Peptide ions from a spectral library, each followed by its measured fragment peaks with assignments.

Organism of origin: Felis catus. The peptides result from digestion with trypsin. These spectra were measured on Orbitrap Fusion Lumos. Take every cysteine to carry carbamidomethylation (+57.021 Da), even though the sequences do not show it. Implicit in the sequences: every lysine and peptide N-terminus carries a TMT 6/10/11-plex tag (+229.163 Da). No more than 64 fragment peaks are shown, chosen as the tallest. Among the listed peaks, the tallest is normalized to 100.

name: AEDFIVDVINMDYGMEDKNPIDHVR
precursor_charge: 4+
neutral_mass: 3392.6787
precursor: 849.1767
mz_values: [108.540, 109.164, 110.071, 120.080, 124.118, 124.218, 125.803, 132.775, 133.712, 135.478, 136.075, 175.119, 178.241, 195.620, 213.087, 228.133, 230.169, 327.129, 352.184, 376.275, 388.616, 399.149, 411.246, 426.196, 466.194, 479.799, 483.219, 545.276, 598.316, 604.357, 620.358, 621.333, 645.340, 692.344, 698.345, 700.358, 732.392, 736.417, 763.396, 792.408, 805.428, 817.491, 820.425, 840.449, 845.476, 891.477, 901.954, 904.495, 906.469, 908.492, 959.462, 974.515, 984.573, 990.542, 1019.524, 1024.986, 1078.542, 1082.008, 1138.557, 1139.576, 1146.630, 1237.211, 1300.633, 1440.478]
intensity_values: [5, 5, 19, 24, 6, 5, 6, 6, 6, 5, 23, 15, 11, 6, 7, 10, 45, 23, 8, 22, 8, 8, 32, 8, 10, 9, 8, 20, 10, 24, 8, 8, 39, 78, 8, 23, 24, 10, 9, 33, 46, 20, 16, 12, 18, 44, 21, 10, 9, 12, 11, 100, 8, 16, 78, 13, 14, 27, 11, 9, 17, 9, 10, 9]
assignment: [null, null, "imm. H", "imm. F", null, null, null, null, null, null, "imm. Y", "y1", null, null, null, "internal-IN", "intact tag", null, null, null, null, null, "y3", null, null, null, null, "b3", null, "y8 2+", null, null, null, "b4", null, null, null, "y6", null, null, "b5", null, "y12 2+", null, null, null, "y13 2+", "b6", null, null, "y14 2+", null, null, null, "b7", "y15 2+", null, "y16 2+", "y17 2+", null, null, null, null, null]
Posterior probability: 99%

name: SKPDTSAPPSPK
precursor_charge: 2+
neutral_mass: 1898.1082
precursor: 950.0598
mz_values: [103.713, 110.526, 117.234, 136.586, 140.033, 140.138, 142.260, 148.199, 148.207, 148.215, 148.223, 148.242, 148.251, 148.260, 148.267, 148.276, 148.285, 150.430, 177.853, 230.169, 246.688, 255.798, 264.614, 317.200, 334.515, 473.327, 559.329, 560.359, 565.398, 573.330, 646.464, 657.409, 674.458, 754.463, 791.956, 825.502, 838.730, 862.993, 886.537, 935.058, 941.050, 1013.579, 1056.609, 1074.615, 1117.655, 1127.644, 1145.651, 1225.657, 1398.796, 1426.783, 1669.933, 1741.975, 1743.993, 1745.000]
intensity_values: [2, 3, 3, 3, 3, 3, 4, 4, 6, 8, 13, 31, 15, 11, 6, 5, 4, 3, 4, 40, 4, 4, 4, 5, 4, 64, 7, 16, 5, 15, 17, 19, 41, 100, 6, 10, 5, 5, 46, 9, 29, 22, 7, 23, 31, 9, 57, 16, 11, 16, 8, 11, 11, 14]
assignment: [null, null, null, null, null, null, null, null, null, null, null, null, null, null, null, null, null, null, null, "intact tag", null, null, null, "b1", null, "y2", null, "y3", null, "b7 2+", "a2", "y4", "b2", "y5", "y11 2+", "y6", null, null, "b4", null, "prec-H2O 2+", "y8", "b6-H2O", "b6", "a7", "b7-H2O", "b7", "y10", "a10", "b10", null, null, null, null]
Posterior probability: 99%

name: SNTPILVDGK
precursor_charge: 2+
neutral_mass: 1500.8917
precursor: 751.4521
mz_values: [104.109, 110.071, 131.933, 133.378, 136.075, 152.233, 165.890, 178.238, 179.457, 211.143, 230.169, 248.180, 311.725, 317.202, 375.744, 376.275, 426.549, 431.245, 433.297, 488.265, 499.344, 501.230, 504.297, 516.178, 532.293, 538.327, 548.324, 595.324, 604.314, 611.334, 647.392, 714.435, 729.442, 742.437, 760.476, 855.513, 872.738, 873.558, 930.908, 954.584, 970.613, 1069.608, 1071.663, 1144.654, 1185.712, 1272.737, 1300.724, 1329.774, 1344.775, 1347.778]
intensity_values: [3, 7, 4, 4, 4, 4, 4, 10, 4, 6, 72, 6, 4, 10, 5, 15, 5, 31, 100, 9, 5, 6, 34, 6, 49, 6, 32, 5, 12, 5, 15, 16, 23, 37, 26, 32, 6, 8, 5, 12, 59, 59, 7, 7, 9, 8, 5, 7, 33, 28]
assignment: [null, null, null, null, null, null, null, null, null, "internal-PI", "intact tag", null, null, "b1", null, "y1", null, "b2", "y2", null, null, null, "a3", null, "b3", null, "y3", null, null, "b4-H2O", "y4", null, null, null, "y5", "b6", null, "y6", null, "b7", "y7", "b8", "y8", null, "y9", null, null, null, null, null]
Posterior probability: 99%